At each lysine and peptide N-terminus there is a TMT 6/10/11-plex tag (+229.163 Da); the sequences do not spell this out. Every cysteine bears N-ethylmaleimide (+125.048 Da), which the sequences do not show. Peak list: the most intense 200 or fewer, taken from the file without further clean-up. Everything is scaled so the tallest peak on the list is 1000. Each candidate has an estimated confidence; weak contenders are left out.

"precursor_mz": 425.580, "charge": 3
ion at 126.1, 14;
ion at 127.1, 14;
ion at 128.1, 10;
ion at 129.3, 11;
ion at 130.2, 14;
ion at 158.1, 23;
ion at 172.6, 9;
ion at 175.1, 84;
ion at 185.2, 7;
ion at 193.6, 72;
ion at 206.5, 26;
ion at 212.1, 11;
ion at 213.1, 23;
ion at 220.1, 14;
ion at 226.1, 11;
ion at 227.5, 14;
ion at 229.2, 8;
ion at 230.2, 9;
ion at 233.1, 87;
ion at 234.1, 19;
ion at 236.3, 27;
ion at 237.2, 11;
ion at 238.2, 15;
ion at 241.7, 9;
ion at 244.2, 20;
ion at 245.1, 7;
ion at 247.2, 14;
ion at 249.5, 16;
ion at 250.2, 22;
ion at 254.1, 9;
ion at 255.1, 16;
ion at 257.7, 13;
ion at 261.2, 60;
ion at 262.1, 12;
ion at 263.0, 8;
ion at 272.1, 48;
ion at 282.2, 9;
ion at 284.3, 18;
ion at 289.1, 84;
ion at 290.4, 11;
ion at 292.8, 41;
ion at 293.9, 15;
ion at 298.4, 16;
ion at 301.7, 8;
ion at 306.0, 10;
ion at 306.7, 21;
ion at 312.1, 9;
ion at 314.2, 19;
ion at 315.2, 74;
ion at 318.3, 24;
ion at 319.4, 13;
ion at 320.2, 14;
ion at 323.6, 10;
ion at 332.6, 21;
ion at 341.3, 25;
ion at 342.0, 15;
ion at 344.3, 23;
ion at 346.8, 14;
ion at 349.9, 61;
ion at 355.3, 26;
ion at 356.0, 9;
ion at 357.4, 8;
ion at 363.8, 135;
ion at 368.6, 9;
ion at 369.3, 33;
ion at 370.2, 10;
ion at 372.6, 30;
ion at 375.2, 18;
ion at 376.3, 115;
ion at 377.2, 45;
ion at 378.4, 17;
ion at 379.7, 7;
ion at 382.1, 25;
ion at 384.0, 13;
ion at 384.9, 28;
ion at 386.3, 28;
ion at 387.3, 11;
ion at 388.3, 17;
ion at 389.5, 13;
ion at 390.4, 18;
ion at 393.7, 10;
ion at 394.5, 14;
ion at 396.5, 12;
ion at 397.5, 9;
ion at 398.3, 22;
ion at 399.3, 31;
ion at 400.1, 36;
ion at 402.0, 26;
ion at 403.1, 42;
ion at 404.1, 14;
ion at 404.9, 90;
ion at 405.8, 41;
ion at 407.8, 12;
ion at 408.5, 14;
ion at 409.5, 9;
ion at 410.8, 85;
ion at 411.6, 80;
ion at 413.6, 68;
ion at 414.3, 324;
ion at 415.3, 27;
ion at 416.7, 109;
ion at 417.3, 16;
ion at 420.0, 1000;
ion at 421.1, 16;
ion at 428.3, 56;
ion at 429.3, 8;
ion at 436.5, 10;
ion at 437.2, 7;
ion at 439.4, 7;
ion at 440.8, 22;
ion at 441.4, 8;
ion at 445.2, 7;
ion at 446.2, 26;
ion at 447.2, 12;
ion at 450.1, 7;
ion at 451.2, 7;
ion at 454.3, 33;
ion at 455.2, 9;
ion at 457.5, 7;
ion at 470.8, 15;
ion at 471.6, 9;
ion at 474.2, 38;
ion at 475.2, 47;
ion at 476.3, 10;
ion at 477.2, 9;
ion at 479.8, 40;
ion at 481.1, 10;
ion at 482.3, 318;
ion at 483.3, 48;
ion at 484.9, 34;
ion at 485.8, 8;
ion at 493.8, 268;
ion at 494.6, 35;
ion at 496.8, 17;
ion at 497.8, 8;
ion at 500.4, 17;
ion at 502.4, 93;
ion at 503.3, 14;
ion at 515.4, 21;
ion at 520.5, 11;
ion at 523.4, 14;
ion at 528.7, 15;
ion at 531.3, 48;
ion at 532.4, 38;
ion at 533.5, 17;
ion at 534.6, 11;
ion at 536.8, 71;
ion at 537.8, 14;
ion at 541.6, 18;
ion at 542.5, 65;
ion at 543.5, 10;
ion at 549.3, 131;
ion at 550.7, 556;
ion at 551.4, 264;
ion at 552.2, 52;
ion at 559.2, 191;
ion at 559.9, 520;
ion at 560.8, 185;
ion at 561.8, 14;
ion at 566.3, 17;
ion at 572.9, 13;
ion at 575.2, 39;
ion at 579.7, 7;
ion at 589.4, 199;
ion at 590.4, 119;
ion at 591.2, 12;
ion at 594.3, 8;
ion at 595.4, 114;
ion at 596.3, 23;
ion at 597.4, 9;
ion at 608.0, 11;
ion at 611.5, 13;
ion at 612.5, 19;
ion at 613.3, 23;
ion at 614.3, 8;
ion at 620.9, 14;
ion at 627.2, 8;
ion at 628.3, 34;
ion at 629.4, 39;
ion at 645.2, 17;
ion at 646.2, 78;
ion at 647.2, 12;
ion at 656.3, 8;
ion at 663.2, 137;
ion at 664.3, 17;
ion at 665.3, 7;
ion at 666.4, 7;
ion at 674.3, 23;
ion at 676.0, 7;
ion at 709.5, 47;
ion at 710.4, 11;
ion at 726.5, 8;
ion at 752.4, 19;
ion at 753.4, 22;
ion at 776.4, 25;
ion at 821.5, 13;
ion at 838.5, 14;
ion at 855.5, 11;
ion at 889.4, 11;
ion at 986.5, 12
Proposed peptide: RLLNEMNR
Assignment confidence: very strong
PTMs: only the fixed ones
Formula: C50[13C]4H96N17[15N]O15S
Intensity explained: 24%
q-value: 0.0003
Source protein: Dipeptidase 1 (Dpep1, P31428)
Species: Mus musculus
Neutral mass: 1273.718 Da
Stretches of unproven order: none
Fragment matches:
mz,ion
175.1,y1+
289.1,y2+
549.3,y4+
663.2,y5+
776.4,y6+
386.3,b1+
363.8,b4++
428.3,b5++
493.8,b6++
550.7,b7++
158.1,y1-NH3+
272.1,y2-NH3+
482.3,b2-NH3+
595.4,b3-NH3+
483.3,b2-NH3+ M+1
596.3,b3-NH3+ M+1
664.3,y5+ M+1

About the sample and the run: The sample was prepared from Mus musculus. The peptides come from proteins digested with trypsin. Fragment spectra were generated by CID and measured on LTQ Orbitrap Velos. Fragment tolerance: 0.5 m/z.